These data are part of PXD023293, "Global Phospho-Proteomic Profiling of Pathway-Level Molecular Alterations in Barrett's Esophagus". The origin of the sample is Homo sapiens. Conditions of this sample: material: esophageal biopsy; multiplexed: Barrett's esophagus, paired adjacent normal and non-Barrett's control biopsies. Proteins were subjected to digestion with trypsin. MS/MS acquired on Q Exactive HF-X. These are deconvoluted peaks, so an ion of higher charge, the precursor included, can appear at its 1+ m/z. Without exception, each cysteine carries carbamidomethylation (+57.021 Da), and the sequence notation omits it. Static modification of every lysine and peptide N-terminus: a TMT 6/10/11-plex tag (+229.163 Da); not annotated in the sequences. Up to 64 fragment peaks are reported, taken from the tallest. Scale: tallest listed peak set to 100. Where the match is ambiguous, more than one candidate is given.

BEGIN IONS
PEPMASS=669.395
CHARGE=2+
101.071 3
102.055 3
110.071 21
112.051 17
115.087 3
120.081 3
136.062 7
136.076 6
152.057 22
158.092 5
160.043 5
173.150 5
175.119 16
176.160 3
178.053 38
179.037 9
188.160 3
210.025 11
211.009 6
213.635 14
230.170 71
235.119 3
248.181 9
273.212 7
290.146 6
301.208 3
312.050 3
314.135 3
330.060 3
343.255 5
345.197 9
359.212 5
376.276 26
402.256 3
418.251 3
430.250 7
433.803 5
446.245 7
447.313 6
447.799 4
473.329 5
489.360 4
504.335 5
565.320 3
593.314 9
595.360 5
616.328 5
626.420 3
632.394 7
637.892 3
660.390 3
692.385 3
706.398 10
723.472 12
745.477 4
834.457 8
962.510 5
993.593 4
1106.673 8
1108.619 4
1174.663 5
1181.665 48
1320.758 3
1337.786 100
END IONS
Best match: DTFLQQK (prob. 99%)
Modified residues: only the fixed ones
Theoretical neutral mass: 1336.7756 Da
Matched intensity: 43%
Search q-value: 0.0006
Protein: WASH complex subunit 4 (WASHC4, Q2M389)
Residues: 388-394
Protein's organism: Homo sapiens
Stretches of unproven order: none
Marked peaks: 101.071 (immonium Q), 120.081 (immonium F), 230.170 (cleaved tag), 345.197 (b1), 376.276 (y1), 418.251 (a2), 446.245 (b2), 504.335 (y2), 565.320 (a3), 593.314 (b3), 632.394 (y3), 660.390 (parent-18^2+), 706.398 (b4), 745.477 (y4), 834.457 (b5), 962.510 (b6), 993.593 (y6), 1337.786 (parent)